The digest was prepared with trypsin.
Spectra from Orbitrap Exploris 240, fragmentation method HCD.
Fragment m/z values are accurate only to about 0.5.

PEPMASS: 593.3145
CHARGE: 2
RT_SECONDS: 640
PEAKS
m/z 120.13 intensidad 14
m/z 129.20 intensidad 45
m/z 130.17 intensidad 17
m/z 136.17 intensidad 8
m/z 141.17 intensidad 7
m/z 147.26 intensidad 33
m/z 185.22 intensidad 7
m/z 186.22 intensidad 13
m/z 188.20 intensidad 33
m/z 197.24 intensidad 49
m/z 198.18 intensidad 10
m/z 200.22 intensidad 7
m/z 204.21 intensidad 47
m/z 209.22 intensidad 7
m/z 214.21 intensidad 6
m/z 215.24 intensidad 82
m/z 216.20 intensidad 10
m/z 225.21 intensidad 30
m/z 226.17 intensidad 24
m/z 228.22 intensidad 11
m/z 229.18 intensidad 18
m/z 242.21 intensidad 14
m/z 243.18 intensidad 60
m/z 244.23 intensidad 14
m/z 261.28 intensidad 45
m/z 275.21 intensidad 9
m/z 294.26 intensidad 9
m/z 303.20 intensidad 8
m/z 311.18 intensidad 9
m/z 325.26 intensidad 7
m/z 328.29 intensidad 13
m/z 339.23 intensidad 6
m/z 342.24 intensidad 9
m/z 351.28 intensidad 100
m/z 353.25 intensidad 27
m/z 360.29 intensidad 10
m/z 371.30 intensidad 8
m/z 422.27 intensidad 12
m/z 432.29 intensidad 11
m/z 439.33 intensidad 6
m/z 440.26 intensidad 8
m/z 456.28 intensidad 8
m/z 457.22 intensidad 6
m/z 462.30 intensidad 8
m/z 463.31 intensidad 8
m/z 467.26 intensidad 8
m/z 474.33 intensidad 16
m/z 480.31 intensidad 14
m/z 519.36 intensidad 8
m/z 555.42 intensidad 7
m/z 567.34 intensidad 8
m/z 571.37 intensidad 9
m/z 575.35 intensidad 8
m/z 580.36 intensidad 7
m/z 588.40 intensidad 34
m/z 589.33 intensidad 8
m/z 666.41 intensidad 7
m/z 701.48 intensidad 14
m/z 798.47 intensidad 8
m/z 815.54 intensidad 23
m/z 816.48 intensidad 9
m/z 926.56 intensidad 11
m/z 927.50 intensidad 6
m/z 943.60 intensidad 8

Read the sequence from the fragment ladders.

The precursor appears at m/z 593.3145 with charge 2+; its neutral mass is 1184.614 Da.

y series, read from the C-terminus, beginning at water plus a proton (19.018):
y1 147.26: +128.24 = K/Q
y2 261.28: +114.02 = N
y3 360.29: +99.01 = V
y4 474.33: +114.04 = N
y5 588.40: +114.07 = N
y6 701.48: +113.08 = L/I
y7 815.54: +114.06 = N
y8 943.60: +128.06 = K/Q
From: last y ion; to: whole peptide (MH+); difference: 242.02 = a gap consistent with E + L/I, or K/Q + N

b series | from N-terminus | start H+ (1.007):
b2 243.18: +242.17 = a gap consistent with E + L/I, or K/Q + N
b3 371.30: +128.12 = K/Q

These singly charged ions give only part of the sequence: [242.17 Da](K/Q)NLNNVN(K/Q). Leu and Ile weigh the same, so both are written L.

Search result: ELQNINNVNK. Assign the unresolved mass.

242.17 Da is EL, whose residues add up to 242.127.
The peptide's calculated mass is 1184.615 Da.

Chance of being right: 99%
Annotation:
147.26 y1
261.28 y2
360.29 y3
474.33 y4
588.40 y5
701.48 y6
351.28 y6^2+
815.54 y7
943.60 y8
243.18 b2
371.30 b3
129.20 y1-H2O
456.28 y4-H2O
571.37 y5-NH3
926.56 y8-NH3
225.21 b2-H2O
353.25 b3-H2O
467.26 b4-H2O
580.36 b5-H2O
215.24 a2
589.33 y5 isotope
816.48 y7 isotope
927.50 y8-NH3 isotope